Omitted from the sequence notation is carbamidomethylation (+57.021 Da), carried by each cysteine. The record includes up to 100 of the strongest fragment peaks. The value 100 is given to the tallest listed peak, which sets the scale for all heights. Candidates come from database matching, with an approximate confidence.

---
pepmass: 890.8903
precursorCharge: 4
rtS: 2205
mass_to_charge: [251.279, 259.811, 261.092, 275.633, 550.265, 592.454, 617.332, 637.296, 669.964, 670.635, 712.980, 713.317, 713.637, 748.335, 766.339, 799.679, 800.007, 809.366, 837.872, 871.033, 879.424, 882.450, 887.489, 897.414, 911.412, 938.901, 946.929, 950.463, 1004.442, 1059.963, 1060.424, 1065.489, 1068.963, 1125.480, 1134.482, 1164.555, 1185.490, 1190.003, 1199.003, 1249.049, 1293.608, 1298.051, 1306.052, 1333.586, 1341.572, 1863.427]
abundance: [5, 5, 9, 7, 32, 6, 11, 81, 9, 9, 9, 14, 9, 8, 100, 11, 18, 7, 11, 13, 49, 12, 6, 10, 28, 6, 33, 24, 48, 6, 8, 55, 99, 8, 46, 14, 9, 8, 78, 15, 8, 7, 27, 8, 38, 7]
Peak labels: [(261.09, "internal-EM"), (275.63, "y4(2+)"), (550.27, "y4"), (637.30, "y5"), (669.96, "b20(3+)"), (712.98, "b21(3+)"), (713.32, "b21(3+) isotope"), (748.34, "y6-H2O"), (766.34, "y6"), (799.68, "b23(3+)"), (800.01, "b23(3+) isotope"), (809.37, "b16(2+)"), (837.87, "b17(2+)"), (871.03, "b25(3+)"), (879.42, "y7"), (911.41, "b18(2+)"), (946.93, "b19(2+)"), (950.46, "y8"), (1004.44, "b20(2+)"), (1059.96, "b21-H2O(2+)"), (1065.49, "y9"), (1068.96, "b21(2+)"), (1125.48, "b22-H2O(2+)"), (1134.48, "b22(2+)"), (1164.56, "y10"), (1190.00, "b23-H2O(2+)"), (1199.00, "b23(2+)"), (1293.61, "y11"), (1306.05, "b25(2+)"), (1341.57, "b26(2+)")]
Putative IDs:
#1 LGDVGVDHIDHGEASDGFADEMEVDAIESPYDR (confidence 90%)
Modified residues: none; Error: -0.0 ppm; Share of listed intensity explained: 87%; Observed mass: 3559.532 Da; Termini: one end was not made by the enzyme; Order not fixed by the main ion series: L1-D16, P30-R33

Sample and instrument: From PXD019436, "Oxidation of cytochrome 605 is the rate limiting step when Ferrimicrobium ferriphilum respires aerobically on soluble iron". Organism of origin: Ferrimicrobium acidiphilum DSM 19497. Sample conditions: strain: DSM 19497; material: cells. Protein cleavage by trypsin. Fragmentation was carried out by HCD, with Orbitrap Fusion as the instrument.